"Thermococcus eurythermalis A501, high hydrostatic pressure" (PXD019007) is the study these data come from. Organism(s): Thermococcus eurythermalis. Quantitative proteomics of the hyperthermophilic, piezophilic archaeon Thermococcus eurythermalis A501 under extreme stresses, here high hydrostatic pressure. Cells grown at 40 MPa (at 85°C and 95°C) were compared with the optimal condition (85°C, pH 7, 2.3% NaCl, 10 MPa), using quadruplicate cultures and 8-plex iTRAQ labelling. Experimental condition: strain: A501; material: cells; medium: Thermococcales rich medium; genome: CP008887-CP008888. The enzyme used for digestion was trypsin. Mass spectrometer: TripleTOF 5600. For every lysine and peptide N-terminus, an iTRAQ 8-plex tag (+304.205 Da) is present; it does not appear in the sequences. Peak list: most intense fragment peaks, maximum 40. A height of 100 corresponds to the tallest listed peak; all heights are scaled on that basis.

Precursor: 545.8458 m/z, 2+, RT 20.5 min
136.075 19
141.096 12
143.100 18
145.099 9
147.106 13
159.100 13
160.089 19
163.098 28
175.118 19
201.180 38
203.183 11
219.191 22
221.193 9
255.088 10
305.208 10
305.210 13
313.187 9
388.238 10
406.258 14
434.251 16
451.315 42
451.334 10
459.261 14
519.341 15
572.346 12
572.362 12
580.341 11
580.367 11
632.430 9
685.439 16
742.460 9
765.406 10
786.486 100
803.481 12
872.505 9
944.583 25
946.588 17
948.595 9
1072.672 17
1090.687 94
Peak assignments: y1 = 175.118; cleaved tag = 305.210; b1 = 406.258; y4 = 459.261; b2 = 519.341; y5 = 572.346; b3 = 632.430; y6 = 685.439; b5 = 803.481; precursor = 1090.687
Best match: TLIGNIR [90%]
Mods: only the fixed ones
Molecular formula: C41[13C]7H87N14[15N]O13
Calculated monoisotopic mass: 1089.6813 Da
Matched intensity: 28%
Bond coverage: 5 of 6
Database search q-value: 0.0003
Protein match: Chemotaxis protein (TEU_04940, A0A097QTE4)
Location: 434-440
Species: Thermococcus eurythermalis
Measured neutral mass: 1089.677 Da
Residues the ladder does not order: G4-N5